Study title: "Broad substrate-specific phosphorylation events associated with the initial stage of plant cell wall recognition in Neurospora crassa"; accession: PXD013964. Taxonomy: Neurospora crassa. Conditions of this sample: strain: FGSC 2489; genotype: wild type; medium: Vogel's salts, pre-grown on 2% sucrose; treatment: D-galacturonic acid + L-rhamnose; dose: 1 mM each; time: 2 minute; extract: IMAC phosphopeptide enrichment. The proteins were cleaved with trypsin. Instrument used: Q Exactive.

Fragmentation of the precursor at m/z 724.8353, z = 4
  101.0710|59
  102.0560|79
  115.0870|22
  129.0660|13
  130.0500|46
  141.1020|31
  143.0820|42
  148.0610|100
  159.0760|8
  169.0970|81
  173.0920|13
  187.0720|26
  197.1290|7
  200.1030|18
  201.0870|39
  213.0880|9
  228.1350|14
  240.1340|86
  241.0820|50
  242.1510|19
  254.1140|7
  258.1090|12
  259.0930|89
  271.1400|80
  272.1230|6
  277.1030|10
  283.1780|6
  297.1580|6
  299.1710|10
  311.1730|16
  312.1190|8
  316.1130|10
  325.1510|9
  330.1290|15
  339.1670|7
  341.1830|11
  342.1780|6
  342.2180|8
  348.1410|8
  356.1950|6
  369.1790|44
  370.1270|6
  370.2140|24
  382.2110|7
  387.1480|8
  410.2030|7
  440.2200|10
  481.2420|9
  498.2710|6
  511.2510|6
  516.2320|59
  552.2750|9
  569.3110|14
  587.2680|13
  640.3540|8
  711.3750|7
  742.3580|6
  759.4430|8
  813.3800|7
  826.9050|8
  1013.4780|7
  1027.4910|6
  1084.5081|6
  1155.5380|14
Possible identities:
  AAQVQAAAEAARQEEQAGEEEAAAPAAEE, 99%
PTMs: none
Molecular formula: C117H186N36O50
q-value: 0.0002
Species: Neurospora crassa
Precursor neutral mass: 2895.312 Da
Fragment assignments:
ion	m/z
y1	148.06
y2	277.10
y3	348.14
y5	516.23
y6	587.27
b2	143.08
b3	271.14
b4	370.21
b5	498.27
b6	569.31
b7	640.35
b8	711.38
b16++	826.91
b21++	1084.51
b23++	1155.54
y1-H2O	130.05
y2-H2O	259.09
y3-H2O	330.13
b3-NH3	254.11
b5-NH3	481.24
b6-NH3	552.28
a2	115.09
internal AG	129.07
internal AP-CO	141.10
internal GE-CO	159.08
internal AP	169.10
internal AE-CO	173.09
internal GE	187.07
internal AQ	200.10
internal AE	201.09
internal QV	228.14
internal AAP	240.13
internal QE	258.11
internal AAE	272.12
internal AQV	299.17
internal AAAP	311.17
internal GEE	316.11
internal QAAA	342.18
internal QVQ	356.20
internal PAAE	369.18
imm Q	101.07
imm E	102.06